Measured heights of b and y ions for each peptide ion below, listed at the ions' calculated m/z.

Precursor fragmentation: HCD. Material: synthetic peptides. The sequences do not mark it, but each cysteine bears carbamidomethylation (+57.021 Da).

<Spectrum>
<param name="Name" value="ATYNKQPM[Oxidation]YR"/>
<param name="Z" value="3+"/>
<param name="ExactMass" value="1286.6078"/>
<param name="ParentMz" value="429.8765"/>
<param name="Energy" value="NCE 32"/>
<mass>173.092 175.119 291.639 338.182 419.716 476.737 485.218 558.269 582.270 608.793 706.352 710.329 838.424 952.467</mass>
<I>0.194 0.067 0.076 0.080 0.141 0.181 0.038 0.099 1.000 0.039 0.016 0.344 0.127 0.054</I>
<ion>"b2" "y1" "y4++" "y2" "y6++" "y7++" "y3" "y8++" "y4" "y9++" "b6" "y5" "y6" "y7"</ion>
</Spectrum>

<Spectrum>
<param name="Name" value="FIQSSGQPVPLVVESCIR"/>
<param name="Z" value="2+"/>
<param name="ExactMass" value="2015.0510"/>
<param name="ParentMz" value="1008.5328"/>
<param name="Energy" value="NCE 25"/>
<mass>175.119 261.160 288.203 389.218 448.234 476.250 535.266 536.795 563.282 620.304 634.855 664.308 698.884 727.395 748.362 763.377 770.911 814.427 845.415 862.445 878.457 934.999 944.484 975.529 1041.536 1072.582 1154.620 1171.650 1253.689 1268.703 1352.757 1396.762 1453.783 1481.800 1540.815 1627.847 1755.906 1841.947</mass>
<I>0.031 0.058 0.011 0.188 0.016 0.065 0.063 0.013 0.047 0.072 0.012 0.126 0.012 0.002 0.332 0.184 0.003 0.012 0.020 0.078 0.072 0.003 0.171 0.013 0.003 0.597 0.019 0.035 0.031 1.000 0.020 0.052 0.138 0.004 0.050 0.069 0.006 0.004</I>
<ion>"y1" "b2" "y2" "b3" "y3" "b4" "y4" "y9++" "b5" "b6" "y11++" "y5" "y12++" "y13++" "b7" "y6" "y14++" "y15++" "b8" "y7" "y16++" "y17++" "b9" "y8" "b10" "y9" "b11" "y10" "b12" "y11" "b13" "y12" "y13" "b14" "y14" "y15" "y16" "b17"</ion>
</Spectrum>

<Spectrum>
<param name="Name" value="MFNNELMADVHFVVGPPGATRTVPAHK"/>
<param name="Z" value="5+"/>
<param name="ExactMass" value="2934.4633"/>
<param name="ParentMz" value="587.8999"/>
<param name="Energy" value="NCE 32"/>
<mass>147.113 226.634 279.116 284.172 393.159 411.235 430.242 452.262 507.202 519.296 567.823 590.997 616.349 624.020 636.245 644.860 662.362 686.041 694.394 725.318 729.721 743.928 749.329 767.416 817.462 1134.638</mass>
<I>0.370 0.046 0.129 0.148 0.091 0.204 0.054 0.226 0.252 0.126 0.940 0.326 0.307 0.134 0.708 0.658 0.195 0.710 0.447 0.063 1.000 0.421 0.180 0.263 0.432 0.070</I>
<ion>"y1" "y4++" "b2" "y2" "b3" "y12+++" "y13+++" "y4" "b4" "y10++" "y11++" "y17+++" "y12++" "y18+++" "b5" "y13++" "y19+++" "y20+++" "y14++" "b12++" "y21+++" "y15++" "b6" "y22+++" "y16++" "y11"</ion>
</Spectrum>

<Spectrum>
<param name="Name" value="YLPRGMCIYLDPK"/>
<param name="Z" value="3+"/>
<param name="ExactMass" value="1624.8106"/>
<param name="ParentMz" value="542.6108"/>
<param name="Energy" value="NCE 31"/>
<mass>147.113 244.166 277.155 359.193 439.704 472.277 496.246 626.812 634.320 635.340 675.339 718.370 731.881 748.424 878.401 908.455 991.485 1154.549</mass>
<I>0.076 1.000 0.128 0.030 0.023 0.030 0.010 0.005 0.004 0.066 0.546 0.016 0.034 0.019 0.055 0.006 0.054 0.011</I>
<ion>"y1" "y2" "b2" "y3" "b7++" "y4" "b8++" "y10++" "b10++" "y5" "y11++" "b6" "y12++" "y6" "b7" "y7" "b8" "b9"</ion>
</Spectrum>